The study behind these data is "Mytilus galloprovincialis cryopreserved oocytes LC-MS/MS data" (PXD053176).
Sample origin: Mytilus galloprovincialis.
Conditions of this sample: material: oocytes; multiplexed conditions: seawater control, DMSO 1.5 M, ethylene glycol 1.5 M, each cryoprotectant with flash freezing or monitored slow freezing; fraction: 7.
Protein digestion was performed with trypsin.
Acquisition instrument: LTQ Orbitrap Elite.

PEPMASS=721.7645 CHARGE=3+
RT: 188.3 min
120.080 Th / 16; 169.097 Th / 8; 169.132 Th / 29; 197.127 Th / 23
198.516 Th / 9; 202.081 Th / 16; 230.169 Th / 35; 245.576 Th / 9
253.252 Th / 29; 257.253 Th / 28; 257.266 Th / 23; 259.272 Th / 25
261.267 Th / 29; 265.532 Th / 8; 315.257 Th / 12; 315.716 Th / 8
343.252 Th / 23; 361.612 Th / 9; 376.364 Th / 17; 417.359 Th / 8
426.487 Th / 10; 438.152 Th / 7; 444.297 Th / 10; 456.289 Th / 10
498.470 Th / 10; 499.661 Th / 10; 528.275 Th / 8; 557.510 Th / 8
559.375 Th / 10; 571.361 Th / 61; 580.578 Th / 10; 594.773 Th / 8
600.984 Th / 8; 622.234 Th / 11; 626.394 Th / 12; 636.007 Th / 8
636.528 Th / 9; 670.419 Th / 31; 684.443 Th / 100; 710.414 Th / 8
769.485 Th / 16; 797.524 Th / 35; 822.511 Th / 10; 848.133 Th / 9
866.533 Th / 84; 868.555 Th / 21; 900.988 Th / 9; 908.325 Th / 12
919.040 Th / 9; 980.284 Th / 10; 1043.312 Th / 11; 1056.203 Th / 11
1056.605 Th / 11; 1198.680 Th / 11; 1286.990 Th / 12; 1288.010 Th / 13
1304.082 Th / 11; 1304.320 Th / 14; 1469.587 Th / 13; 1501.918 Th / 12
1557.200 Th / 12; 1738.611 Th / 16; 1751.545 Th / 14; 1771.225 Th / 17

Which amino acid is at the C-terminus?
Arginine, R.

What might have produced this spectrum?
  (+229.16)-LVELLASNEVPVITPALR, 99%

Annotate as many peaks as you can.
m/z 684.443: b4
m/z 866.533: y8
m/z 571.361: b3
m/z 230.169: cleaved tag
m/z 797.524: b5
m/z 670.419: y6
m/z 343.252: b1
m/z 868.555: b6
m/z 769.485: y7
m/z 315.257: a1
m/z 1198.680: b9
m/z 456.289: y4

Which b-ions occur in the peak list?
b1, b3, b4, b5, b6 and b9.